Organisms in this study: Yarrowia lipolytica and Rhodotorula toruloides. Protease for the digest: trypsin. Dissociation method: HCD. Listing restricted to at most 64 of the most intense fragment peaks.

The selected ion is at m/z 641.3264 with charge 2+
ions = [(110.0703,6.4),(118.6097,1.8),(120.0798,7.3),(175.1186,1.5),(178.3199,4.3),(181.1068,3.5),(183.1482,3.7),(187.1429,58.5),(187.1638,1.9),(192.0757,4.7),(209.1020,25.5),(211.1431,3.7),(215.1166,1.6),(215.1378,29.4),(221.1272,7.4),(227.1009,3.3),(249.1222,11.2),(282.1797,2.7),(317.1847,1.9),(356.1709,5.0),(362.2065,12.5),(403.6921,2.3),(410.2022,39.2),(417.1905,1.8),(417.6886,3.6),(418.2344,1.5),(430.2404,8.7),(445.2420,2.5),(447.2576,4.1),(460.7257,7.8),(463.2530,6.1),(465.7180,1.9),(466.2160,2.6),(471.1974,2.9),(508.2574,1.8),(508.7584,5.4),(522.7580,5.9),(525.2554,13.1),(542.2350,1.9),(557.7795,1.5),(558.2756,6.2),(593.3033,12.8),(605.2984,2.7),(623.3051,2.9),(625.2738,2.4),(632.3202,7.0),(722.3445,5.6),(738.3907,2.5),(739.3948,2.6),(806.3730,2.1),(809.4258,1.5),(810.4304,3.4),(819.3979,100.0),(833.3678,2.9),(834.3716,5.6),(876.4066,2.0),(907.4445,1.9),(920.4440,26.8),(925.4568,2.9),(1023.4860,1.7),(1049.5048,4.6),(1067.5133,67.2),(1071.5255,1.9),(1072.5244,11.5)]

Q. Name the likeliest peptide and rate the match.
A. TIFTPEYPTGR
Reliability: 0.99

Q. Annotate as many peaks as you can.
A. y1 = 175.1186 | y4 = 430.2404 | y5 = 593.3033 | y6 = 722.3445 | y7 = 819.3979 | y7^2 = 410.2022 | y8 = 920.4440 | y8^2 = 460.7257 | y9 = 1067.5133 | b2 = 215.1378 | b3 = 362.2065 | b4 = 463.2530 | y9-H2O = 1049.5048 | y9-H2O^2 = 525.2554 | b4-H2O = 445.2420 | a2 = 187.1429 | precursor-H2O^2 = 632.3202 | int FT-CO = 221.1272 | int PE = 227.1009 | int FT = 249.1222 | immonium F = 120.0798

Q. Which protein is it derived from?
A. Acetyl-CoA carboxylase (FGENESH: predicted gene_1.238, A0A0K3C6V6, Rhodotorula toruloides), residues 1571 to 1581.